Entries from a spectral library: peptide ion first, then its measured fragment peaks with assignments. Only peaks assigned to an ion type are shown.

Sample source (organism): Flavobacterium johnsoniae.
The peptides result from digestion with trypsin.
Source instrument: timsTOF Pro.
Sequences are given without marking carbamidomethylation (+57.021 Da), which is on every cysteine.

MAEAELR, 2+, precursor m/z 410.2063
271.175[49] "y2-17"
272.125[29] "AEA internal"
288.202[97] "y2"
312.122[11] "EAE-18 internal"
330.132[27] "EAE internal"
399.239[29] "y3-18"
417.242[37] "y3"
471.256[27] "y4-17"
488.283[182] "y4"
617.326[740] "y5"
670.353[61] "y6-18"
688.363[999] "y6"
Confidence: 99%

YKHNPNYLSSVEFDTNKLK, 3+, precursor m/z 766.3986
292.160[21] "b2"
388.286[32] "y3"
433.241[35] "y7(2+)"
515.750[100] "b8(2+)"
593.790[21] "b10-18(2+)"
594.285[35] "b10-17(2+)"
603.385[62] "y5"
718.405[41] "y6"
754.356[34] "b6"
865.466[125] "y7"
900.412[22] "b7-17"
934.973[42] "y16(2+)"
935.481[89] "y16(2+)+i"
994.526[136] "y8"
1030.516[23] "b8"
1076.029[23] "b18(2+)"
1180.609[51] "y10"
1267.658[243] "y11"
1432.680[102] "b12"
1754.918[127] "y15"
2006.007[405] "y17"
2133.075[43] "b18-18"
2297.153[999] "parent"
Confidence: 90%

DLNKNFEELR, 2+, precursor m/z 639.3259
201.121[18] "a2"
271.177[16] "y2-17"
288.202[44] "y2"
417.249[29] "y3"
453.242[15] "b4-18"
546.293[20] "y4"
585.296[18] "b5"
693.355[57] "y5"
790.375[37] "y6-17"
807.402[181] "y6"
935.501[106] "y7"
1032.502[26] "y8-17"
1049.537[71] "y8"
1162.630[60] "y9"
1277.651[999] "parent"
Confidence: 99%